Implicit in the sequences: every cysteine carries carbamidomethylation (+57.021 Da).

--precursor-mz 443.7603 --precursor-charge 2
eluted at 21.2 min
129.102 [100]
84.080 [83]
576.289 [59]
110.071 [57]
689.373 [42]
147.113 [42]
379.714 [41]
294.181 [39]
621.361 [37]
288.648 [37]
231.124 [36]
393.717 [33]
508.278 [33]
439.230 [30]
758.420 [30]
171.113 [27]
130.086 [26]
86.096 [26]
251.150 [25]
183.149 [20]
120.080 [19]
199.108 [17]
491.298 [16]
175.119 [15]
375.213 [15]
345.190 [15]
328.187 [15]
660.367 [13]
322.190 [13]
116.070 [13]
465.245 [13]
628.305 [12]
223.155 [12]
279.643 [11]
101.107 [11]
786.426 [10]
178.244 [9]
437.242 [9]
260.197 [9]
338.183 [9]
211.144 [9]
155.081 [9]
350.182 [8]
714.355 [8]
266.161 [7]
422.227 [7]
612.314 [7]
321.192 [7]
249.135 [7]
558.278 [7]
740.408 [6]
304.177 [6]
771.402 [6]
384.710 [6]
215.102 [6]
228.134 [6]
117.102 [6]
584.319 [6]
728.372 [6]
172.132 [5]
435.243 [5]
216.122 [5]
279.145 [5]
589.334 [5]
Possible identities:
1. KHLAE(+14.02)FK - probable, 90%
Formula: C42H67N11O10; Precursor mass error: -1.3 ppm; Bond coverage: 6 of 6; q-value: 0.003; Protein: Large ribosomal subunit protein uL3 (rplC, A0A0S3UJT6); Protein's organism: Prevotella intermedia; Measured neutral mass: 885.506 Da
Annotated peaks: K-NH3 immonium (84.080), L/I immonium (86.096), a1 (101.107), H immonium (110.071), F immonium (120.080), y1-H2O (129.102), y1-NH3 (130.086), y1 (147.113), b2-NH3 (249.135), b2 (266.161), y2 (294.181), int HLA (322.190), int LAE(+14.02) (328.187), y6^2 (379.714), y3 (437.242), int HLAE(+14.02) (465.245), y4 (508.278), y5 (621.361), b6 (740.408), y6 (758.420)

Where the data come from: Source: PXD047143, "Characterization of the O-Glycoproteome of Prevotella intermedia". The origin of the sample is Prevotella intermedia ATCC 25611 = DSM 20706. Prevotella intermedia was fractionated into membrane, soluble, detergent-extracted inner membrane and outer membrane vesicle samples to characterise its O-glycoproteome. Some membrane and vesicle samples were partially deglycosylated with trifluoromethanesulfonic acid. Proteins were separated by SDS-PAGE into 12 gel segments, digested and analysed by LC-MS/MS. Sample conditions: strain: ATCC 25611. enzyme=trypsin. What were the spectra measured on? Orbitrap Fusion Lumos.